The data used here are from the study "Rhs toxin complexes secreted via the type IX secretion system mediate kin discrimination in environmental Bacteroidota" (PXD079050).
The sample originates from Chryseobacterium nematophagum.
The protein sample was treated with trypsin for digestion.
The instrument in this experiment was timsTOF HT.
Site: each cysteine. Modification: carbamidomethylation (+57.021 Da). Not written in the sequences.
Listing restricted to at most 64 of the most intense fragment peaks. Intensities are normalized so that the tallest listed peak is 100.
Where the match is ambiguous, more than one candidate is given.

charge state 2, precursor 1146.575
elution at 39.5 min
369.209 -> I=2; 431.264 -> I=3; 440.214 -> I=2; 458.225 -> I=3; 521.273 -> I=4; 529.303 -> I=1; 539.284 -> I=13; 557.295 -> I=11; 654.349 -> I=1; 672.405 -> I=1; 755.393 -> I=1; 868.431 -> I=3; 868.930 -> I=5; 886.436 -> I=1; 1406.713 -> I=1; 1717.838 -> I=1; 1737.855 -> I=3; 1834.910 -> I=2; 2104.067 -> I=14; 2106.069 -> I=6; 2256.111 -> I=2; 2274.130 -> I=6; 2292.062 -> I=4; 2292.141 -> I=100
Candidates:
  TSPATVPTMGTSTSTAEQIVQGK 0.90
Source protein: Cytochrome C (D1632_01175, A0A3M7LEV6)
Location: 22-44
Protein's organism: Chryseobacterium nematophagum
Stretches of unproven order: T1-S2, P3-T5, G10-E17, Q18-I19, V20-K23
Annotated peaks: 431.264 is y4 | 440.214 is b5-H2O | 458.225 is b5 | 539.284 is b6-H2O | 557.295 is b6 | 654.349 is b7 | 672.405 is y6 | 755.393 is b8 | 868.431 is y17++ | 868.930 is y17++ isotope | 886.436 is b9 | 1406.713 is y14 | 1717.838 is y17-H2O | 1834.910 is y18 | 2104.067 is y21 | 2292.141 is parent